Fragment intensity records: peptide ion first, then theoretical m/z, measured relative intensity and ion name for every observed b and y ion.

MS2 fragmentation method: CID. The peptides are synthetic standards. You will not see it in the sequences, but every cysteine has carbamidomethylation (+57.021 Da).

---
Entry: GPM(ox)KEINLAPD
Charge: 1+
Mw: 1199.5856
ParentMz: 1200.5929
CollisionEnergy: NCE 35
mz_values: [430.212, 529.262, 559.254, 642.346, 672.339, 771.388, 786.381, 899.466, 899.483, 970.503, 1046.519, 1067.555, 1143.571]
intensity_values: [1, 1, 1, 1, 5, 1, 3, 22, 22, 100, 2, 4, 1]
annotation: ["b4", "y5", "b5", "y6", "b6", "y7", "b7", "b8", "y8", "b9", "y9", "b10", "y10"]

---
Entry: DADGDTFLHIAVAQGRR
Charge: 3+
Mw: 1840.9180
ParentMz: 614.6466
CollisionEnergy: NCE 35
mz_values: [175.119, 187.071, 294.172, 302.098, 331.220, 359.120, 379.225, 388.242, 435.767, 474.147, 504.297, 516.300, 543.249, 560.839, 575.194, 578.767, 587.337, 628.301, 634.373, 663.820, 684.897, 722.263, 727.849, 742.410, 756.360, 757.443, 770.921, 828.434, 834.410, 835.347, 870.527, 972.406, 1007.586, 1085.490, 1120.670, 1156.527, 1255.595, 1326.632, 1454.691, 1483.813]
intensity_values: [1, 4, 1, 4, 1, 1, 1, 1, 2, 3, 5, 1, 3, 7, 3, 3, 4, 1, 18, 1, 34, 2, 1, 17, 8, 2, 62, 100, 2, 2, 1, 1, 1, 1, 1, 1, 1, 1, 1, 1]
annotation: ["y1", "b2", "y5^2", "b3", "y2", "b4", "y7^2", "y3", "y8^2", "b5", "y9^2", "y4", "b10^2", "y10^2", "b6", "b11^2", "y5", "b12^2", "y11^2", "b13^2", "y12^2", "b7", "b14^2", "y13^2", "b15^2", "y7", "y14^2", "y15^2", "b16^2", "b8", "y8", "b9", "y9", "b10", "y10", "b11", "b12", "b13", "b14", "y13"]

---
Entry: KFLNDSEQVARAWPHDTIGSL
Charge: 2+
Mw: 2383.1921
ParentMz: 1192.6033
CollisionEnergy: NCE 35
mz_values: [389.239, 389.255, 490.287, 503.298, 605.314, 618.325, 662.344, 680.354, 705.357, 711.878, 742.373, 773.394, 834.399, 839.426, 840.429, 883.945, 890.450, 941.458, 947.963, 962.458, 998.480, 998.487, 1025.505, 1055.029, 1061.526, 1083.540, 1096.542, 1127.056, 1128.556, 1132.563, 1252.643, 1288.664, 1323.680, 1359.702, 1422.749, 1545.781, 1550.807, 1642.834, 1679.850, 1766.882, 1779.893, 1881.909, 1894.919, 1995.952, 1995.967]
intensity_values: [1, 1, 2, 1, 1, 11, 1, 1, 1, 1, 9, 3, 6, 58, 22, 2, 7, 1, 56, 3, 7, 7, 11, 52, 9, 19, 5, 24, 13, 5, 9, 8, 12, 14, 5, 100, 6, 4, 2, 18, 3, 2, 3, 1, 1]
annotation: ["y4", "b3", "y5", "b4", "y6", "b5", "y12^2", "b12^2", "b6", "y13^2", "y7", "b13^2", "b7", "y8", "y15^2", "y16^2", "b15^2", "y17^2", "b16^2", "b8", "y18^2", "b17^2", "y9", "b18^2", "b9", "b19^2", "y10", "b20^2", "y20^2", "b10", "y11", "b11", "y12", "b12", "y13", "b13", "y14", "b14", "y15", "y16", "b15", "y17", "b16", "y18", "b17"]

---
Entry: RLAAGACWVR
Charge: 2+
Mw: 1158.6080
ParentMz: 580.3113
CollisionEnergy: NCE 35
mz_values: [175.119, 235.148, 270.192, 274.187, 341.230, 346.171, 350.682, 410.200, 412.267, 443.721, 460.267, 469.288, 493.255, 502.261, 540.325, 620.297, 691.334, 700.356, 748.356, 819.393, 886.435, 890.430, 985.504, 1003.514]
intensity_values: [38, 1, 27, 4, 5, 1, 1, 2, 9, 20, 12, 16, 41, 4, 30, 13, 6, 78, 24, 31, 77, 69, 100, 93]
annotation: ["y1", "b5^2", "b2", "y2", "b3", "y5^2", "b7^2", "y7^2", "b4", "b8^2", "y3", "b5", "b9^2", "y9^2", "b6", "y4", "y5", "b7", "y6", "y7", "b8", "y8", "b9", "y9"]